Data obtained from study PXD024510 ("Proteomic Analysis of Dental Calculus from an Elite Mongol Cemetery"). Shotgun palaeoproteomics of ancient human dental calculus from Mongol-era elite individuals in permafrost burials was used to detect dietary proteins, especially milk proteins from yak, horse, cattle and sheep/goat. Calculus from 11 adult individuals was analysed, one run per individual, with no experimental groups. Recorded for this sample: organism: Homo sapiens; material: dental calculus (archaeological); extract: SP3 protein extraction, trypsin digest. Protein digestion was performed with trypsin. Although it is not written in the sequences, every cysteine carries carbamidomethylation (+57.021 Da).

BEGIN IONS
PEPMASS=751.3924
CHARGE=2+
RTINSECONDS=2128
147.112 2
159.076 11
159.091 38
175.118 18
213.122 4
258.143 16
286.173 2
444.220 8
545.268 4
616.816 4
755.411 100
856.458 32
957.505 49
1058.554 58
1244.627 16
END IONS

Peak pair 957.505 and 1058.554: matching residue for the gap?
Gap of 101.049 observed, consistent with residue mass 101.048 for threonine (T).

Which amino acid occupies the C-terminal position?
The residue is arginine (R).

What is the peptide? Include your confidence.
{"SAVWTTTPAQAAAAR": "99%"}

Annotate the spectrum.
{"y8": 755.411, "y11": 1058.554, "y10": 957.505, "Imm-W": 159.091, "y9": 856.458, "y1": 175.118, "b3": 258.143, "y12": 1244.627, "b2": 159.076, "b4": 444.220, "b5": 545.268}

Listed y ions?
y1, y8, y9, y10, y11 and y12.

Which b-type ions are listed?
b2, b3, b4 and b5.

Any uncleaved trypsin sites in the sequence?
No, none.

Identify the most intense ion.
The signal at m/z 755.411 corresponds to y8, namely the last 8 residues (PAQAAAAR), charge 1+.